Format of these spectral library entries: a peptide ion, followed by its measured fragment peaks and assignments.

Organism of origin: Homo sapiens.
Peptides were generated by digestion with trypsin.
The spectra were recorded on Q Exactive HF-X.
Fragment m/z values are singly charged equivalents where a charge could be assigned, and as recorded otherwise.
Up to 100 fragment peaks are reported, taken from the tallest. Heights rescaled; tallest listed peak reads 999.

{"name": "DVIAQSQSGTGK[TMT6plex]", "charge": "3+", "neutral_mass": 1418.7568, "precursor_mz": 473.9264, "mz_array": [101.071,102.055,104.053,105.066,110.071,112.087,136.075,142.086,145.118,146.128,156.077,156.123,157.133,158.092,159.076,169.097,170.092,171.076,173.149,175.119,175.156,176.160,181.061,183.076,185.128,186.153,187.108,188.160,198.087,199.071,200.103,215.103,216.098,229.167,230.170,248.181,269.124,285.153,287.135,288.203,309.119,313.187,317.202,328.187,329.238,331.218,358.229,359.212,360.244,376.275,386.212,388.239,399.221,403.257,433.297,447.313,458.281,465.316,465.797,501.323,513.335,527.303,534.345,543.335,545.313,560.397,572.361,573.356,588.389,590.372,591.367,628.362,631.434,660.387,678.398,718.466,746.510,771.415,772.490,775.481,788.445,789.501,791.503,792.387,792.510,822.430,875.478,893.489,903.638,906.406,907.411,928.581,985.523,1062.655,1103.661,1105.656,1190.754,1244.765,1261.785,1418.909], "intensity_array": [145,29,52,41,300,33,31,88,36,27,24,25,79,37,36,57,26,35,71,232,35,59,43,78,82,43,999,75,92,58,166,330,135,38,979,29,39,31,41,90,35,50,113,99,36,56,31,101,49,672,29,182,47,26,446,234,126,113,100,158,242,34,109,34,116,127,116,260,29,59,164,59,70,288,218,162,35,25,82,40,28,579,340,24,618,25,70,61,149,33,49,70,48,29,46,49,33,49,471,307], "ann": ["Imm-Q","","","","","","","","","","","","","","","","","","","","","","","","","","a2","","internal GTG-H2O","","","b2","internal GTG","","intact tag","","internal AQS-H2O","","internal AQS","","","internal IAQ","","b3","","","","","","y1","","","b4","","y2","","","","","","","","y3","","","","","y4-H2O","","","y4","","","y5-H2O","y5","","","","","","y6-H2O","","","","","","y7-H2O","y7","","","","","","","","","","","",""]}
Confidence: 99%

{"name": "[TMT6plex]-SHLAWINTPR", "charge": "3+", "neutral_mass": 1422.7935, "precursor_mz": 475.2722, "mz_array": [101.071,102.055,104.053,110.071,112.076,112.087,115.087,116.070,120.081,132.081,136.076,138.091,143.082,152.057,155.118,156.123,157.133,158.092,159.092,166.061,170.060,173.150,175.119,175.157,176.160,183.113,184.097,186.153,188.103,188.160,197.128,204.138,212.066,212.140,213.637,213.654,213.805,213.814,222.149,226.083,227.634,230.129,230.170,235.119,248.180,255.145,258.124,265.960,270.179,272.172,284.176,289.191,317.202,319.695,329.238,330.271,334.682,343.255,376.201,376.276,385.204,386.260,390.740,426.266,430.287,432.230,447.313,449.727,454.261,472.293,473.329,487.262,534.780,539.346,543.295,544.375,547.277,548.282,555.335,556.326,560.397,567.346,571.371,600.346,638.382,647.359,668.358,685.337,719.469,786.425,790.448,790.506,792.507,844.455,857.464,932.518,948.576,969.484,1043.551,1114.589], "intensity_array": [124,94,29,818,25,85,71,31,242,51,285,29,32,46,29,23,65,110,507,34,32,67,442,60,60,23,38,31,52,24,28,31,28,50,292,25,29,407,29,31,167,23,999,33,192,262,56,158,53,140,150,52,196,94,132,43,77,115,56,775,117,58,53,144,127,94,315,264,937,90,169,237,76,45,40,59,37,37,58,59,128,165,47,267,209,36,56,32,29,203,32,60,218,85,124,82,429,424,111,76], "ann": ["","","","Imm-H","","Imm-R-NH3","","","","","","","","","","","","y1-NH3","Imm-W","","","","y1","","","","","","","","","","","","","","","","","","b2++","","intact tag","","","y2-NH3","","","","y2","b3++","","b1","b4++","","","","","","","y6-NH3++","","","a2","","","","","b2","","","y4","","a3","","","","","","","","b3","","y5","b4","","","","","y6","","","","","y7","","","","",""]}
Confidence: 99%